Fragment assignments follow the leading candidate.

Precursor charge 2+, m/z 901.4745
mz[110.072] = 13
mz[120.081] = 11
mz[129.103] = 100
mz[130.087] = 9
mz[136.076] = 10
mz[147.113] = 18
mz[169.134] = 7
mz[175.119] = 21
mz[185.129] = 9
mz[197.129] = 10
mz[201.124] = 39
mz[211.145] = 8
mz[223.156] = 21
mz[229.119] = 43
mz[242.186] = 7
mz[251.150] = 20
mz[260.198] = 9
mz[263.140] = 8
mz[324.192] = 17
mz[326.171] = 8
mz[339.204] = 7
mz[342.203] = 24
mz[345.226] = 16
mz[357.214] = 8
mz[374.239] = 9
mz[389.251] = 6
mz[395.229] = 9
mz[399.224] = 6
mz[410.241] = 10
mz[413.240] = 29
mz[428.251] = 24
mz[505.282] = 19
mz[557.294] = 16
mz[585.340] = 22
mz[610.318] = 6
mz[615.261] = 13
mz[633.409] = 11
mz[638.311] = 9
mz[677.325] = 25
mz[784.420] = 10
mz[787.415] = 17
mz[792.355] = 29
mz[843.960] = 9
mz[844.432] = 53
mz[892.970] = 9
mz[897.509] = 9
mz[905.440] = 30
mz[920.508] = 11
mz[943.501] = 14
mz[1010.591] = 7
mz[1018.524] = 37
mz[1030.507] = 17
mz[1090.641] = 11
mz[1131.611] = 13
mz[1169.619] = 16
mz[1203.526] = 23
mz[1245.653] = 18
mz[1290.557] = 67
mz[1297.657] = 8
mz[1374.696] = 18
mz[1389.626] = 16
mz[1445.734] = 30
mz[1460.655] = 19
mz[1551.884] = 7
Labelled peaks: 129.103 (y1-H2O), 229.119 (b2), 201.124 (a2), 1018.524 (y9), 905.440 (y8), 1445.734 (y13), 792.355 (y7), 677.325 (y6), 342.203 (LLD internal), 428.251 (b4), 505.282 (y4), 1245.653 (y11), 1374.696 (y12), 147.113 (y1), 787.415 (y14^2), 557.294 (b5), 1131.611 (y10), 784.420 (b7), 410.241 (b4-H2O), 897.509 (b8), 260.198 (y2), 374.239 (y3), 843.960 (y15^2), 130.087 (y1-NH3), 357.214 (b3), 1297.657 (b12), 242.186 (y2-H2O), 339.204 (b3-H2O), 1010.591 (b9), 399.224 (LLDG internal)
Best match: DLKAENLLLDGDMNIK - near certain
Elemental formula: C77H132N20O27S | Calculated mass: 1800.9292 Da | Precursor error: +2.9 ppm | Precursor neutral mass: 1800.934 Da | Order not fixed by the main ion series: G11-D12

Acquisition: Species of origin: Homo sapiens. Sample conditions: material: bladder tissue; method: LC-MS/MS, Q Exactive HF. Enzyme: trypsin. Fragmentation by HCD.